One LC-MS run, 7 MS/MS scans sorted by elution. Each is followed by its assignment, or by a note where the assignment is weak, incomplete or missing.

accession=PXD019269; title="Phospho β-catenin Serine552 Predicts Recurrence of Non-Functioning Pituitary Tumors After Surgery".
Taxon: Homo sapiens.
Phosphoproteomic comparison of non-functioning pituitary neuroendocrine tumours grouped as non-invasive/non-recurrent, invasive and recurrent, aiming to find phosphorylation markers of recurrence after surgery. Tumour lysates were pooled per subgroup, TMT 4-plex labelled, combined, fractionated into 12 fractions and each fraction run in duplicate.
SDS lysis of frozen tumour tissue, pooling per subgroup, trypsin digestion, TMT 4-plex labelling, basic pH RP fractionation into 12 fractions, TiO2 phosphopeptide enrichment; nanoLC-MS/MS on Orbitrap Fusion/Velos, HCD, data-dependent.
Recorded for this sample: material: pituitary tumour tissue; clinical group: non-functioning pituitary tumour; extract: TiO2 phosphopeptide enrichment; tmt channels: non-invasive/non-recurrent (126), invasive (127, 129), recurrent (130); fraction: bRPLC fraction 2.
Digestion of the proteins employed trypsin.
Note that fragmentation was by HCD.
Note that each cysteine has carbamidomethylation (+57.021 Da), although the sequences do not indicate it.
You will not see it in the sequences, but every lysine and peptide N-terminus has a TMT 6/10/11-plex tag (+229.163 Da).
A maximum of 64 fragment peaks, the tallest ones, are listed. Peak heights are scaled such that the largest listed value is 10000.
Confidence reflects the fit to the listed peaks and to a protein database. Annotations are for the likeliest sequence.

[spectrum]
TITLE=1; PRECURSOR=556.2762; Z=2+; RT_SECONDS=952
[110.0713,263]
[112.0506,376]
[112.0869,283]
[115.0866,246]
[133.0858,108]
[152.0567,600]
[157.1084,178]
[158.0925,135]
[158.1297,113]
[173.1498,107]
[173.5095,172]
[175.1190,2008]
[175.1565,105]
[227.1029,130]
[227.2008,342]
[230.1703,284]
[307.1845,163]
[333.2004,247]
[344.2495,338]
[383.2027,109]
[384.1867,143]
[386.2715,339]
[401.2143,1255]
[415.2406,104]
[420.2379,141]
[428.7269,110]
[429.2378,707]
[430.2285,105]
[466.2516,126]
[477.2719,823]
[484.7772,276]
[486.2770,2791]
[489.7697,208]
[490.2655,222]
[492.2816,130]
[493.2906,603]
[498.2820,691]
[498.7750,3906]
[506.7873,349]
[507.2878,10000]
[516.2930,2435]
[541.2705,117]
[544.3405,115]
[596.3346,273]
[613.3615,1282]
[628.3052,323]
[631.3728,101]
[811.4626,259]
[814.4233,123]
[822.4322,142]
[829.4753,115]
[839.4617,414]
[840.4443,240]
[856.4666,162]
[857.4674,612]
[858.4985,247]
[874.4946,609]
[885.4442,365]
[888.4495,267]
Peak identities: 175.1190 (y1 +R) | 401.2143 (y3 +PE) | 386.2715 (b1 +R) | 544.3405 (b3 +SA) | 157.1084 (y1-H2O) | 158.0925 (y1-NH3) | 383.2027 (y3-H2O) | 384.1867 (y3-NH3) | 541.2705 (y5-H3PO4) | 628.3052 (y6-H3PO4) | 613.3615 (b4-H3PO4) | 307.1845 (b4-H3PO4^2+) | 839.4617 (b6-H3PO4) | 420.2379 (b6-H3PO4^2+) | 507.2878 (precursor-H3PO4^2+) | 227.1029 (int(PE)) | 112.0869 (Imm-R-NH3) | 230.1703 (whole tag)
Suggested sequence: RSAS(ph)PER
Posterior probability: 0.99

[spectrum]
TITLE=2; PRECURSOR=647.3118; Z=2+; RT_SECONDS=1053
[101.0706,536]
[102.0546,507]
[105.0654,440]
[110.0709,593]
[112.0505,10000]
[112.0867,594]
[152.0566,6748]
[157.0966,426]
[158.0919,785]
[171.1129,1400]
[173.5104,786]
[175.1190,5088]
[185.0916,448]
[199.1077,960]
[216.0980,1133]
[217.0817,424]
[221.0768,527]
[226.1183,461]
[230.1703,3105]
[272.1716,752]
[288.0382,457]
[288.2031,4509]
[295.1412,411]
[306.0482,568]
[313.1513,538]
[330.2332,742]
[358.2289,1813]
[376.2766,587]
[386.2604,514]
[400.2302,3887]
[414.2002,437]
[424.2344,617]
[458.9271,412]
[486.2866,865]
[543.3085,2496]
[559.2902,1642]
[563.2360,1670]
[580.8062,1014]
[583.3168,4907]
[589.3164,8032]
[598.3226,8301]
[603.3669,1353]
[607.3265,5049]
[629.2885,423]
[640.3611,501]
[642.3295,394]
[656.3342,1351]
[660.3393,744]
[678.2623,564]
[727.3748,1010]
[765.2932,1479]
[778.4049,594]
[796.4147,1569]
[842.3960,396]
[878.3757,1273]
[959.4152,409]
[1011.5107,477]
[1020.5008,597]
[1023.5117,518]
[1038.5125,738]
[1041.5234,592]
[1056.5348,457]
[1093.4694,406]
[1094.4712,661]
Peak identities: 175.1190 (y1 +R) | 400.2302 (y3 +PQ) | 358.2289 (b1 +Q) | 486.2866 (b2 +Q) | 543.3085 (b3 +G) | 640.3611 (b4 +P) | 158.0919 (y1-NH3) | 796.4147 (b6-H3PO4) | 330.2332 (a1) | 598.3226 (precursor-H3PO4^2+) | 101.0706 (Imm-Q) | 112.0867 (Imm-R-NH3) | 230.1703 (whole tag)
Suggested sequence: QQGPSS(ph)PQR
Posterior probability: 0.85
Also possible: QQGPS(ph)SPQR (0.10)

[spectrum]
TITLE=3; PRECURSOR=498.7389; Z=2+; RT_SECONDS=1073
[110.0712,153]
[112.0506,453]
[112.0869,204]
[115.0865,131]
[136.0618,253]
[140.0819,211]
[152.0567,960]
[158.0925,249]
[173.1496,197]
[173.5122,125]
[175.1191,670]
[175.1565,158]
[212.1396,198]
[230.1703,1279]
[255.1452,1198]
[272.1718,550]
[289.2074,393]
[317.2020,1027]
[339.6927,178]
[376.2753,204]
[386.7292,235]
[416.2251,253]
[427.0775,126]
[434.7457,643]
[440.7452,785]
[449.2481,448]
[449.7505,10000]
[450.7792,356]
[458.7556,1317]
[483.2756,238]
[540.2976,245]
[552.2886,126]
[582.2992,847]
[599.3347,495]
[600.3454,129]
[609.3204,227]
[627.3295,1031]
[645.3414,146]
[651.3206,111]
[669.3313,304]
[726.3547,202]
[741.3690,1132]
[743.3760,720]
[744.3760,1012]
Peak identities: 175.1191 (y1 +R) | 272.1718 (y2 +P) | 416.2251 (y4 +GS) | 317.2020 (b1 +S) | 158.0925 (y1-NH3) | 255.1452 (y2-NH3) | 582.2992 (y6-H3PO4) | 483.2756 (b3-H3PO4) | 540.2976 (b4-H3PO4) | 627.3295 (b5-H3PO4) | 289.2074 (a1) | 449.7505 (precursor-H3PO4^2+) | 112.0869 (Imm-R-NH3) | 230.1703 (whole tag)
Suggested sequence: SPS(ph)GSPR
Posterior probability: 0.85
Also possible: something unlisted (0.15)

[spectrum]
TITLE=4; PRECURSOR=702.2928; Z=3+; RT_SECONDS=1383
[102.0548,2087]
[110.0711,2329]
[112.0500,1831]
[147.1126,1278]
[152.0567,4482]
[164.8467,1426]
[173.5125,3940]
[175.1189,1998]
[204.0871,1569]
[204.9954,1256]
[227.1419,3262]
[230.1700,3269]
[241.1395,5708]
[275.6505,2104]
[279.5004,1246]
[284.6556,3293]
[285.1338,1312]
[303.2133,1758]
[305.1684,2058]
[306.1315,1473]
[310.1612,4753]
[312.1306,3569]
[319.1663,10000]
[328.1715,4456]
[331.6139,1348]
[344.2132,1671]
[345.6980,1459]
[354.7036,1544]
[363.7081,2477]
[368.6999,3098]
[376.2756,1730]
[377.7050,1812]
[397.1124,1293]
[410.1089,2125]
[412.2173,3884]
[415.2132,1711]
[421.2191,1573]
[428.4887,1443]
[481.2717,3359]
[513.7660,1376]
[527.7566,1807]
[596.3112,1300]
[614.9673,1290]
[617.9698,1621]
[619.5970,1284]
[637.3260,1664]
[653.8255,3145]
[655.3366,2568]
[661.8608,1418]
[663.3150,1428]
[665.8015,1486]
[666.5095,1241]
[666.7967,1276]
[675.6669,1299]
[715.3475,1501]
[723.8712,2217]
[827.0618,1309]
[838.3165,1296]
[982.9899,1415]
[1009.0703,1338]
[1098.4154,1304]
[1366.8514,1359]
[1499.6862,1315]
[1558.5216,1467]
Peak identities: 410.1089 (y3 +HS(ph)S) | 344.2132 (b2 +GG) | 481.2717 (b3 +H) | 241.1395 (b3^2+) | 284.6556 (b4^2+ +S) | 655.3366 (b5 +S) | 328.1715 (b5^2+) | 377.7050 (b6^2+ +V) | 421.2191 (b7^2+ +S) | 312.1306 (y3-H3PO4) | 275.6505 (b4-H2O^2+) | 637.3260 (b5-H2O) | 319.1663 (b5-H2O^2+) | 368.6999 (b6-H2O^2+) | 412.2173 (b7-H2O^2+) | 102.0548 (Imm-E) | 110.0711 (Imm-H) | 230.1700 (whole tag)
Suggested sequence: GGHSSVSTESESSSFHS(ph)S
Posterior probability: 0.65
Also possible: GGHSSVS(ph)TESESSSFHSS (0.05); GGHSSVSTESESSS(ph)FHSS (0.05); something unlisted (0.25)

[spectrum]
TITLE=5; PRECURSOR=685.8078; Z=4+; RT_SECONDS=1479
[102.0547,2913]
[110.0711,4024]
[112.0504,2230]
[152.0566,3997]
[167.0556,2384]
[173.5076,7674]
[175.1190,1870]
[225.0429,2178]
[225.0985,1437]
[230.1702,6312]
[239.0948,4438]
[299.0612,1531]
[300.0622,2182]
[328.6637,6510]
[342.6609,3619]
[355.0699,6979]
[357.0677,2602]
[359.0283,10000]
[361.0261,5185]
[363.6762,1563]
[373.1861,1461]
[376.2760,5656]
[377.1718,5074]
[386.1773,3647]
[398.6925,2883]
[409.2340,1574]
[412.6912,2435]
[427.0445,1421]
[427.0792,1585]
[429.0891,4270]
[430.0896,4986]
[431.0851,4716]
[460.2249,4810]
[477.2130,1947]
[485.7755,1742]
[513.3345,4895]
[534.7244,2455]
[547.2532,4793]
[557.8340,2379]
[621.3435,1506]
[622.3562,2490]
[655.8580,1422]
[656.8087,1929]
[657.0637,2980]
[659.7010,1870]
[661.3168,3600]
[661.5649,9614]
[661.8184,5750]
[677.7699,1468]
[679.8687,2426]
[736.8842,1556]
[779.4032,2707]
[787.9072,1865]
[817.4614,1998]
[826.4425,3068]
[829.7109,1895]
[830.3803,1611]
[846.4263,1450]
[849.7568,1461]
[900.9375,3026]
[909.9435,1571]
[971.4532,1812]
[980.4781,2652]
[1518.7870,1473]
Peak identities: 376.2760 (y1 +K) | 513.3345 (y2 +H) | 557.8340 (y5^2+ +KED) | 622.3562 (y6^2+ +E) | 679.8687 (y7^2+ +D) | 787.9072 (y9^2+ +SE) | 909.9435 (y11^2+ +ED) | 460.2249 (b2 +DD) | 547.2532 (b3 +S) | 342.6609 (b4^2+ +H) | 900.9375 (y11-H2O^2+) | 377.1718 (b5-H3PO4^2+) | 412.6912 (b6-H3PO4^2+) | 477.2130 (b7-H3PO4^2+) | 534.7244 (b8-H3PO4^2+) | 661.3168 (precursor-H3PO4^4+) | 102.0547 (Imm-E) | 110.0711 (Imm-H) | 230.1702 (whole tag) | 661.5649 (precursor-H3PO4^4+ iso1) | 661.8184 (precursor-H3PO4^4+ iso2)
Suggested sequence: DDSHS(ph)AEDSEDEKEDHK
Posterior probability: 0.99

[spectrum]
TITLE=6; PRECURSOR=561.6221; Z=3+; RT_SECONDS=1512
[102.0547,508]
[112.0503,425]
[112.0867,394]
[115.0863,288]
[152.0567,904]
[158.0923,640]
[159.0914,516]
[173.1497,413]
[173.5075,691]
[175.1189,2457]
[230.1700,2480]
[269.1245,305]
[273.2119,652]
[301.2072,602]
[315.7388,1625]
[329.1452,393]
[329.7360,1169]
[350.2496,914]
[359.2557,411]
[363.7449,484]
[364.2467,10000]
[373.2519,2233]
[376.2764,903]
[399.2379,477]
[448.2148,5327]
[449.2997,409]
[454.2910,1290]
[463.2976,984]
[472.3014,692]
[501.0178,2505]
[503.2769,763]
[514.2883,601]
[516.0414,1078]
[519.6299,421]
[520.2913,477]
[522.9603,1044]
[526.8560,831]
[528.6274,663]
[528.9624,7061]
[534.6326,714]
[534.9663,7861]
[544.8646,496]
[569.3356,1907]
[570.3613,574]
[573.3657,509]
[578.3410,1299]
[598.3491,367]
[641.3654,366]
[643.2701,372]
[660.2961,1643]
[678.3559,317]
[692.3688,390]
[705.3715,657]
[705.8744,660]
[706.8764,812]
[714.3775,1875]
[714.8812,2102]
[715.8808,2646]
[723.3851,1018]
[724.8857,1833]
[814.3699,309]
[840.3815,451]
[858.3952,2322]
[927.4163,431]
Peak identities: 175.1189 (y1 +R) | 448.2148 (y4 +GSE) | 660.2961 (y6 +PD) | 858.3952 (y8 +PT) | 301.2072 (b1 +A) | 329.7360 (b2^2+ +K) | 158.0923 (y1-NH3) | 643.2701 (y6-NH3) | 840.3815 (y8-H2O) | 927.4163 (y9-H3PO4) | 364.2467 (b3-H3PO4^2+) | 463.2976 (b5-H3PO4^2+) | 503.2769 (b5-H2O^2+) | 569.3356 (b7-H3PO4^2+) | 641.3654 (b9-H3PO4^2+) | 273.2119 (a1) | 528.9624 (precursor-H3PO4^3+) | 102.0547 (Imm-E) | 112.0867 (Imm-R-NH3) | 230.1700 (whole tag)
Suggested sequence: AKS(ph)PTPDGSER
Posterior probability: 0.98

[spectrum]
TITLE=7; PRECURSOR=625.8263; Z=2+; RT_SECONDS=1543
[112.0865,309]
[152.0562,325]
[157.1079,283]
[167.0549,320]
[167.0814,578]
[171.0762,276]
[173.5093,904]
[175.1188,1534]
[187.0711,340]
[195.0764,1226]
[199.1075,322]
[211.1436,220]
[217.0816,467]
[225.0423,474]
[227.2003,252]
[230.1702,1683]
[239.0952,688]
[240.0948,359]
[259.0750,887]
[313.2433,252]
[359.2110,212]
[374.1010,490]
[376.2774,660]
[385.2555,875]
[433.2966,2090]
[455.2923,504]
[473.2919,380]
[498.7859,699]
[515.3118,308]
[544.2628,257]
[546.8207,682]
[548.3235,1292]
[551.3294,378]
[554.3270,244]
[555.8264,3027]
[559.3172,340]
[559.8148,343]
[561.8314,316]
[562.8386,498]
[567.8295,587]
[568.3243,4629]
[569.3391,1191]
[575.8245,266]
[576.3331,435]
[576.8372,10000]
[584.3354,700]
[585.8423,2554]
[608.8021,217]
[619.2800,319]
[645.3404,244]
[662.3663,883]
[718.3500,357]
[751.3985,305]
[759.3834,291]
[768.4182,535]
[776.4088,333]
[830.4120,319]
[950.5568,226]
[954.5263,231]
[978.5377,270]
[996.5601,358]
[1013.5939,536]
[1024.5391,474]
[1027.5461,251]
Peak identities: 175.1188 (y1 +R) | 385.2555 (y3 +PL) | 569.3391 (y5 +PS) | 359.2110 (b1 +E) | 515.3118 (b2 +R) | 157.1079 (y1-H2O) | 551.3294 (y5-H2O) | 584.3354 (b3-H3PO4) | 768.4182 (b5-H3PO4) | 576.8372 (precursor-H3PO4^2+) | 112.0865 (Imm-R-NH3) | 230.1702 (whole tag)
Suggested sequence: ERS(ph)PSPLR
Posterior probability: 0.95